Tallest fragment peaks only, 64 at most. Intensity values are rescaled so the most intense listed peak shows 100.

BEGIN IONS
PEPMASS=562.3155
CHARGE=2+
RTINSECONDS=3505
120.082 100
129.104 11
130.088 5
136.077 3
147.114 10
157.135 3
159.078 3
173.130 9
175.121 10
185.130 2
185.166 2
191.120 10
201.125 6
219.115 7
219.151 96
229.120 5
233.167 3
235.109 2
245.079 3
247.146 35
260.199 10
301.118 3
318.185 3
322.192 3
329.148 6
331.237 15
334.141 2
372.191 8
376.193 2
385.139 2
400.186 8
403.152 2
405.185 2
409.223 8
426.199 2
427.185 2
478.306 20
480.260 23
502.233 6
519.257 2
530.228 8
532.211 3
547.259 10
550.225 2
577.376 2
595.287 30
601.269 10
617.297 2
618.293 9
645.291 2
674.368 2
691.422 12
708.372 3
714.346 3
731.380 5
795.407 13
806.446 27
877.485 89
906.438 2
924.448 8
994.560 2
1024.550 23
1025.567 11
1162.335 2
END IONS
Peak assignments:
* 147.114 = y1
* 260.199 = y2
* 331.237 = y3
* 478.306 = y4
* 577.376 = y5
* 691.422 = y6
* 806.446 = y7
* 877.485 = y8
* 1024.550 = y9
* 247.146 = b2
* 318.185 = b3
* 547.259 = b5
* 129.104 = y1-H2O
* 130.088 = y1-NH3
* 530.228 = b5-NH3
* 219.151 = a2
* 519.257 = a5
* 157.135 = int AL-CO
* 185.130 = int AL
* 191.120 = int FA-CO
* 219.115 = int FA
* 301.118 = int ADN
* 329.148 = int DNV
* 334.141 = int FAD
* 400.186 = int ADNV
* 120.082 = imm. F
Peptide: VFADNVFALK (confidence 99%)
Error: +8.1 ppm; Share of listed intensity explained: 70%; Cleavages seen: 9 of 9; Organism: Homo sapiens; Measured neutral mass: 1122.616 Da; Stretches of unproven order: none

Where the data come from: Sample origin: Homo sapiens. Fragmentation by HCD.